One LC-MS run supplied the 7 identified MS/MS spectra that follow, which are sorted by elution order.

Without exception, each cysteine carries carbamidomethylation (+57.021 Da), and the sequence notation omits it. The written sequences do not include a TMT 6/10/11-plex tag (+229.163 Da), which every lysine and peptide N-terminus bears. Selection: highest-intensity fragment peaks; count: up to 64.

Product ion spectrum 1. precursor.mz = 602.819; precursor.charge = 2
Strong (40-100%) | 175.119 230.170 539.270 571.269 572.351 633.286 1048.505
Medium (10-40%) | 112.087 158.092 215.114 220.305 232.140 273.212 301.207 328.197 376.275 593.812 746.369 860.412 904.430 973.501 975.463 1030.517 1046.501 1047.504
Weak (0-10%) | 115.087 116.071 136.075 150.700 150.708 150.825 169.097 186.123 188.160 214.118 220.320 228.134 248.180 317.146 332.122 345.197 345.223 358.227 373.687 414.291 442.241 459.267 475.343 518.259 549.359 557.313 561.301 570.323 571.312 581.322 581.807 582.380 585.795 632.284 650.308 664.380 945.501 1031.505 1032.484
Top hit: AGCDLNLGR (confidence 0.99)
Mods: only the fixed ones
Chemical formula: C46[13C]4H86N15[15N]O16S
Explained intensity: 56%
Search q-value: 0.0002
Source protein: Bifunctional protein PyrR (pyrR, A0A6P1ZJS2)
Position in protein: 58-66
Residues the ladder does not order: none
Marked peaks: 175.119 -> y1 | 232.140 -> y2 | 345.223 -> y3 | 459.267 -> y4 | 572.351 -> y5 | 904.430 -> y8 | 301.207 -> b1 | 358.227 -> b2 | 518.259 -> b3 | 633.286 -> b4 | 746.369 -> b5 | 860.412 -> b6 | 973.501 -> b7 | 1030.517 -> b8 | 158.092 -> y1-NH3 | 215.114 -> y2-NH3 | 328.197 -> y3-NH3 | 442.241 -> y4-NH3 | 273.212 -> a1 | 945.501 -> a7 | 593.812 -> parent-H2O(2+) | 228.134 -> internal-LN | 112.087 -> Imm-R-NH3 | 230.170 -> intact tag

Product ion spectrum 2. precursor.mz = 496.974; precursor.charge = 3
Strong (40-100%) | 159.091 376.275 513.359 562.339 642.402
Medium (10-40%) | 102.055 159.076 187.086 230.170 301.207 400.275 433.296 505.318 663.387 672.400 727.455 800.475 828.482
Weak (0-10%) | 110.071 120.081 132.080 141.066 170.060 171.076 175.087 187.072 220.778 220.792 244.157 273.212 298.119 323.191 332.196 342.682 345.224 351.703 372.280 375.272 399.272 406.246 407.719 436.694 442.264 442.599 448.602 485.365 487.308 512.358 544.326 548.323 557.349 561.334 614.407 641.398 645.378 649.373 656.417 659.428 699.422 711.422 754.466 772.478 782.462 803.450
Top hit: EVVVAITDGK (confidence 0.90)
Mods: only the fixed ones
Chemical formula: C61[13C]8H119N13[15N]2O20
Explained intensity: 16%
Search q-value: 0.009
Source protein: YjbQ family protein (DQK91_00015, A0A6P1ZP61)
Position in protein: 100-109
Residues the ladder does not order: E1-V3
Marked peaks: 376.275 -> y1 | 433.296 -> y2 | 548.323 -> y3 | 649.373 -> y4 | 557.349 -> b3 | 656.417 -> b4 | 727.455 -> b5 | 102.055 -> Imm-E | 230.170 -> intact tag
Likely co-fragmented peptide: AVIEWTGEK (3+), giving 400.275 -> b2 | 505.318 -> y2 | 513.359 -> b3 | 562.339 -> y3 | 642.402 -> b4 | 663.387 -> y4 | 828.482 -> b5

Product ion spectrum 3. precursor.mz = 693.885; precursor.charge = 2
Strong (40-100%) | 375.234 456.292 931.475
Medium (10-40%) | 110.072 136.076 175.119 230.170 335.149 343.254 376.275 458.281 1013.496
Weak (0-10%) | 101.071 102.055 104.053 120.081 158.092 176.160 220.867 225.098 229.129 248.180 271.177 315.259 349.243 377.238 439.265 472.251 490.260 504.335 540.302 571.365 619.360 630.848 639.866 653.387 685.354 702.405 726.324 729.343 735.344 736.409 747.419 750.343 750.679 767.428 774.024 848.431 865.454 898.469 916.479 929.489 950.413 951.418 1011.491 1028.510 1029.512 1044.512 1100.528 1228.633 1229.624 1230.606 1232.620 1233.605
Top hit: IDIMNDPLAR (confidence 0.99)
Mods: only the fixed ones
Chemical formula: C57[13C]4H104N15[15N]O18S
Explained intensity: 46%
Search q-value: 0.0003
Residues the ladder does not order: N5-D6, P7-A9
Marked peaks: 175.119 -> y1 | 456.292 -> y4 | 929.489 -> y8 | 1044.512 -> y9 | 343.254 -> b1 | 458.281 -> b2 | 571.365 -> b3 | 702.405 -> b4 | 931.475 -> b6 | 158.092 -> y1-NH3 | 229.129 -> y2-NH3 | 439.265 -> y4-NH3 | 315.259 -> a1 | 104.053 -> Imm-M | 230.170 -> intact tag
Likely co-fragmented peptide: LTYEEYVSHYLDCR (3+), giving 335.149 -> y2 | 726.324 -> y5 | 736.409 -> b4 | 865.454 -> b5 | 950.413 -> y7 | 1028.510 -> b6

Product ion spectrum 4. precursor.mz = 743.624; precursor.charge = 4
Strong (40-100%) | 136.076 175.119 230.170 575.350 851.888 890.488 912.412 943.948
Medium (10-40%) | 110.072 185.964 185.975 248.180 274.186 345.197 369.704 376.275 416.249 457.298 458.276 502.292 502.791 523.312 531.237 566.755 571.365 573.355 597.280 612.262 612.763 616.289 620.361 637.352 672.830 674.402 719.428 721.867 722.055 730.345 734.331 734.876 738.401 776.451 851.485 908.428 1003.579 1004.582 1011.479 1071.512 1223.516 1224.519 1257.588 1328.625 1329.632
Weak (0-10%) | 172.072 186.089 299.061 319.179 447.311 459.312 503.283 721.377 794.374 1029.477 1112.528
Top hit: ANCGEYHAVIDQDLAYALTNM[Oxidation]K (confidence 0.99)
Mods: oxidation on M21
Chemical formula: C123[13C]8H205N31[15N]2O41S2
Explained intensity: 40%
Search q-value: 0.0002
Source protein: Uncharacterized protein (DQK91_03085, A0A6P1ZJE1)
Position in protein: 101-122
Residues the ladder does not order: A1-H7, Y16-A17
Marked peaks: 376.275 -> y1 | 523.312 -> y2 | 637.352 -> y3 | 319.179 -> y3(2+) | 738.401 -> y4 | 369.704 -> y4(2+) | 851.485 -> y5 | 531.237 -> b7(2+) | 566.755 -> b8(2+) | 616.289 -> b9(2+) | 672.830 -> b10(2+) | 730.345 -> b11(2+) | 794.374 -> b12(2+) | 851.888 -> b13(2+) | 908.428 -> b14(2+) | 943.948 -> b15(2+) | 459.312 -> y2-CH4SO | 573.355 -> y3-CH4SO | 674.402 -> y4-CH4SO | 721.377 -> y4-NH3 | 110.072 -> Imm-H | 136.076 -> Imm-Y | 230.170 -> intact tag

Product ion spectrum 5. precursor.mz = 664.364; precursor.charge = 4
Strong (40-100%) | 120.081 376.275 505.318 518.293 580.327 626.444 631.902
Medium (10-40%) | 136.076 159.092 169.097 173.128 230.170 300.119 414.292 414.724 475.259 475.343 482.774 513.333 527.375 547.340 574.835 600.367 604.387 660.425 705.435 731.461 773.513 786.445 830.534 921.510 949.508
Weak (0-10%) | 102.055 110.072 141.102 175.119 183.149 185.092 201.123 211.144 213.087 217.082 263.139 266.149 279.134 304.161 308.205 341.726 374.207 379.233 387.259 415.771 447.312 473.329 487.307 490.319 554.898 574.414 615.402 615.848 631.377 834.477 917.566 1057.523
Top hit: ALIVFGSTTGNTENVSETVEK (confidence 0.99)
Mods: only the fixed ones
Chemical formula: C110[13C]8H194N26[15N]2O40
Explained intensity: 43%
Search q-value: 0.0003
Source protein: Flavodoxin (DQK91_10335, A0A6P1ZH82)
Position in protein: 4-24
Residues the ladder does not order: A1-L2, T8-V15
Marked peaks: 376.275 -> y1 | 505.318 -> y2 | 604.387 -> y3 | 705.435 -> y4 | 834.477 -> y5 | 921.510 -> y6 | 414.292 -> b2 | 527.375 -> b3 | 626.444 -> b4 | 773.513 -> b5 | 830.534 -> b6 | 917.566 -> b7 | 487.307 -> y2-H2O | 102.055 -> Imm-E | 120.081 -> Imm-F | 230.170 -> intact tag

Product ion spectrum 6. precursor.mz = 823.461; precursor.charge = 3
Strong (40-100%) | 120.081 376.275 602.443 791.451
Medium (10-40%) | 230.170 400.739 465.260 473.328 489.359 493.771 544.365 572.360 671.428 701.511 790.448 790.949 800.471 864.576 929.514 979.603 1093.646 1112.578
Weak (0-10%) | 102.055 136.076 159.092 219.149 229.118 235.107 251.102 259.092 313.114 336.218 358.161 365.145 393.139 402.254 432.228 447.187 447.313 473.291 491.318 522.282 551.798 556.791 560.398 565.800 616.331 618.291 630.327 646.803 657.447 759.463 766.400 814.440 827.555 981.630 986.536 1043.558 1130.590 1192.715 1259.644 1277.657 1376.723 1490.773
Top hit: TAAVVEEGGSFVNNYVLLK (confidence 0.90)
Mods: only the fixed ones
Chemical formula: C107[13C]8H184N24[15N]2O33
Explained intensity: 55%
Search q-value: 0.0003
Source protein: SufD family Fe-S cluster assembly protein (DQK91_11755, A0A6P1ZIQ2)
Position in protein: 201-219
Residues the ladder does not order: T1-A2
Marked peaks: 376.275 -> y1 | 489.359 -> y2 | 602.443 -> y3 | 701.511 -> y4 | 864.576 -> y5 | 402.254 -> b2 | 473.291 -> b3 | 572.360 -> b4 | 671.428 -> b5 | 800.471 -> b6 | 929.514 -> b7 | 986.536 -> b8 | 1043.558 -> b9 | 1130.590 -> b10 | 1277.657 -> b11 | 1376.723 -> b12 | 1490.773 -> b13 | 1112.578 -> b10-H2O | 1259.644 -> b11-H2O | 544.365 -> a4 | 229.118 -> internal-VE | 235.107 -> internal-SF | 259.092 -> internal-EE | 358.161 -> internal-VEE | 102.055 -> Imm-E | 120.081 -> Imm-F | 136.076 -> Imm-Y | 230.170 -> intact tag

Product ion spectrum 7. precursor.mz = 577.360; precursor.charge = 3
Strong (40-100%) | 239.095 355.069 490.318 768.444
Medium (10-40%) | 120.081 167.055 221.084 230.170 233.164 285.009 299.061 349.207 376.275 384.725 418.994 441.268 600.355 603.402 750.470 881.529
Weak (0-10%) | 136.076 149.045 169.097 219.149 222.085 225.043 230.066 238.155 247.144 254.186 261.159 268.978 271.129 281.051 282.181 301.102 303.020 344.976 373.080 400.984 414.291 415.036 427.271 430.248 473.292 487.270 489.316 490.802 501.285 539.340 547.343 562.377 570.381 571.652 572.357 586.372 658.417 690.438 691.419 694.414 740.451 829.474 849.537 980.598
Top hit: EAGLPAIVFINK (confidence 0.99)
Mods: only the fixed ones
Chemical formula: C76[13C]8H138N16[15N]2O20
Explained intensity: 42%
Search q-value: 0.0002
Source protein: Elongation factor G (fusA, A0A6P1ZPD8)
Position in protein: 123-134
Residues the ladder does not order: E1-A2, P5-A6
Marked peaks: 376.275 -> y1 | 490.318 -> y2 | 603.402 -> y3 | 750.470 -> y4 | 849.537 -> y5 | 430.248 -> b2 | 487.270 -> b3 | 600.355 -> b4 | 768.444 -> b6 | 881.529 -> b7 | 980.598 -> b8 | 473.292 -> y2-NH3 | 586.372 -> y3-NH3 | 572.357 -> a4 | 740.451 -> a6 | 282.181 -> internal-LPA | 120.081 -> Imm-F | 230.170 -> intact tag

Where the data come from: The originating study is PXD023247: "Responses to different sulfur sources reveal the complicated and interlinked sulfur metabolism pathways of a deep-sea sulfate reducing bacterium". Source species: Oceanidesulfovibrio marinus. The sample: run type: fraction series; strain: CS1; material: cells. Proteins were proteolysed with trypsin. Run on Q Exactive Plus, fragmented with HCD.